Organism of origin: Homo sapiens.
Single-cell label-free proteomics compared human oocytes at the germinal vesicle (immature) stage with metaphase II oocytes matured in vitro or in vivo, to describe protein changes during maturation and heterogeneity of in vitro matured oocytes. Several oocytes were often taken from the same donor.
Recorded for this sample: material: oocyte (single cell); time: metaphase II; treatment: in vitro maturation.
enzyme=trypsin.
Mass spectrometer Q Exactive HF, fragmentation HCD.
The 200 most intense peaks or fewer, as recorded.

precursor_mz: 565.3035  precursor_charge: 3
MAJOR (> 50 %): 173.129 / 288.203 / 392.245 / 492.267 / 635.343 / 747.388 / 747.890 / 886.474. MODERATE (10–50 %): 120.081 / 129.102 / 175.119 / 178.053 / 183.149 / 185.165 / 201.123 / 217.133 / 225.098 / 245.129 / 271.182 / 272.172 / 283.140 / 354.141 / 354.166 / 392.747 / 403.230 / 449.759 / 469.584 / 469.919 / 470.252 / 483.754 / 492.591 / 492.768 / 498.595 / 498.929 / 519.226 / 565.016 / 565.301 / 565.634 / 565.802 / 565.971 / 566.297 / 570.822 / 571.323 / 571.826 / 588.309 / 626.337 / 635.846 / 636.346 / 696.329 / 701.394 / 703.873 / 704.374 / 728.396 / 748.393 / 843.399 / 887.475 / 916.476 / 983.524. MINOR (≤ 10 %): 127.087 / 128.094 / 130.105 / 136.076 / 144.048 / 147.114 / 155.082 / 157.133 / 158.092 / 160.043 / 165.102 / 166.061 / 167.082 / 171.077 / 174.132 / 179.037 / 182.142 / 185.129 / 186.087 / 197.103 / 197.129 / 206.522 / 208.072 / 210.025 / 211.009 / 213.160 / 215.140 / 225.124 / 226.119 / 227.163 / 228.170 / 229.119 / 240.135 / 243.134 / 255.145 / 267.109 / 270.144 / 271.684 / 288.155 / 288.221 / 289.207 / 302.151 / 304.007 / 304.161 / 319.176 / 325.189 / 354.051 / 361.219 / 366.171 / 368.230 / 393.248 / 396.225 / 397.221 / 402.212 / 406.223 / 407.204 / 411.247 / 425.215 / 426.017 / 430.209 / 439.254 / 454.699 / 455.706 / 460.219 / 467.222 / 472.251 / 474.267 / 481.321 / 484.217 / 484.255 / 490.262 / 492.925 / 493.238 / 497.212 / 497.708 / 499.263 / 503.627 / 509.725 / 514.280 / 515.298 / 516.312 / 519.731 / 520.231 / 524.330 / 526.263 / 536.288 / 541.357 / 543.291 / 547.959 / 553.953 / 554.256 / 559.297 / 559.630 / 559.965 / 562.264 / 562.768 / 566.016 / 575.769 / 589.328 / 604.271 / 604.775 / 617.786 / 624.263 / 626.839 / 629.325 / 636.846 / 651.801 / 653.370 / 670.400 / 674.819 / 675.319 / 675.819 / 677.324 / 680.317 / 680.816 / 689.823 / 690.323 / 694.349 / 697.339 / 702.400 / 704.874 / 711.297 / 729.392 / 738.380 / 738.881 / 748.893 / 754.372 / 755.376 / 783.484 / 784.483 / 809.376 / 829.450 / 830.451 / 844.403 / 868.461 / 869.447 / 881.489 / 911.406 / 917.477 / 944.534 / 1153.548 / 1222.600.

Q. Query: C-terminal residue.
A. Arginine [R].

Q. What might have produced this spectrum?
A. SLSHELEDLEIRPR
Posterior probability: 0.99
Other possibilities: none

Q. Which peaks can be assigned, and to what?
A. 173.129: a2, 635.343: y10 2+, 392.245: y6 2+, 747.388: y12 2+, 747.890: y12 2+ isotope, 565.301: precursor 3+, 570.822: y9 2+, 271.182: y4 2+, 635.846: y10 2+ isotope, 469.584: y11 3+, 175.119: y1, 498.929: y12 3+ isotope, 565.634: precursor 3+ isotope, 498.595: y12 3+, 392.747: y6 2+ isotope, 201.123: b2, 469.919: y11 3+ isotope, 703.873: y11 2+, 571.323: y9 2+ isotope, 704.374: y11 2+ isotope, 748.393: y12 2+ 2nd isotope, 626.337: y10-H2O 2+, 565.971: precursor 3+ 2nd isotope, 636.346: y10 2+ 2nd isotope, 272.172: y2, 571.826: y9 2+ 2nd isotope, 470.252: y11 3+ 2nd isotope, 449.759: y7 2+, 354.141: int SHE, 626.839: y10-H2O 2+ isotope, 554.256: b5, 911.406: b8, 514.280: y8 2+, 524.330: y4-NH3, 559.965: precursor-H2O 3+ 2nd isotope, 271.684: y4 2+ isotope, 748.893: y12 2+ 3rd isotope, 541.357: y4, 499.263: y12 3+ 2nd isotope, 559.630: precursor-H2O 3+ isotope, 526.263: a5, 704.874: y11 2+ 2nd isotope, 559.297: precursor-H2O 3+, 738.380: y12-H2O 2+, 174.132: a2 isotope, 536.288: y13 3+, 783.484: y6, 653.370: y5-NH3, 670.400: y5, 407.204: b4-H2O, 425.215: b4, 738.881: y12-H2O 2+ isotope, 158.092: y1-NH3, 636.846: y10 2+ 3rd isotope, 393.248: y6 2+ 2nd isotope, 397.221: a4, 784.483: y6 isotope, 467.222: int LSHE, 288.155: b3, 1153.548: b10, 881.489: y7-NH3, 411.247: y3-NH3, 255.145: y2-NH3, 270.144: b3-H2O
Probable second peptide in the scan: FPGQLNADLR, charge 2, m/z 565.80; its peaks: 245.129: b2, 288.203: y2, 302.151: b3, 403.230: y3, 430.209: b4, 474.267: y4, 543.291: b5, 588.309: y5, 701.394: y6, 829.450: y7, 843.399: b8, 886.474: y8, 983.524: y9